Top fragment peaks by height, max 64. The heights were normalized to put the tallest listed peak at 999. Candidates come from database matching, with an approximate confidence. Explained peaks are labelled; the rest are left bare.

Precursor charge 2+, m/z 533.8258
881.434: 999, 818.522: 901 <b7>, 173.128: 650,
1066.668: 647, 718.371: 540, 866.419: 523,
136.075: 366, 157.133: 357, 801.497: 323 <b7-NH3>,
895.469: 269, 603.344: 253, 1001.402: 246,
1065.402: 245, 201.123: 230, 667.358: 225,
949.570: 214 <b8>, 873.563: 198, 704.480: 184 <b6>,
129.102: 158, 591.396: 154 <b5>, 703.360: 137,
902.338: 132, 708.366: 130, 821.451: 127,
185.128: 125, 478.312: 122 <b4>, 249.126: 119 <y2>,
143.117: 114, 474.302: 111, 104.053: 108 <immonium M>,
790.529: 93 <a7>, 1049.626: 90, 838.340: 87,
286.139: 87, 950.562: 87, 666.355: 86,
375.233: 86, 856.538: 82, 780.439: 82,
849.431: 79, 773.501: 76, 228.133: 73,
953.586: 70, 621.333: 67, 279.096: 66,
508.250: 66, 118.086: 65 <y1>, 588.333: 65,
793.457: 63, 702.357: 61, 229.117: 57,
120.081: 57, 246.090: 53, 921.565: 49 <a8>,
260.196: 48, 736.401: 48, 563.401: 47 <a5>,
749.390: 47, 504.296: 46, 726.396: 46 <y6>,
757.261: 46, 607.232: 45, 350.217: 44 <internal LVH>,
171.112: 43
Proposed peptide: KLVHILNMV
Assignment confidence: firm, 99%
Precursor error: +0.2 ppm | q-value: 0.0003 | From protein: Inhibitor of nuclear factor kappa-B kinase subunit beta (IKBKB, O14920) | Protein positions: 310-318 | Precursor neutral mass: 1065.637 Da | Residues whose order the peaks leave open: K1-V3

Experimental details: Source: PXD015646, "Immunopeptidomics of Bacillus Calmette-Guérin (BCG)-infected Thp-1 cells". Sample conditions: organism: Homo sapiens infected with Mycobacterium bovis BCG; strain: THP-1; material: macrophage-like cells (PMA-differentiated); treatment: infection with BCG-GFP; extract: HLA class I-bound peptides (W6/32 immunoprecipitation); fraction: pooled odd HPLC fractions. Which protease was used? None; the peptides were measured undigested. For these measurements the instrument was Orbitrap Fusion Lumos.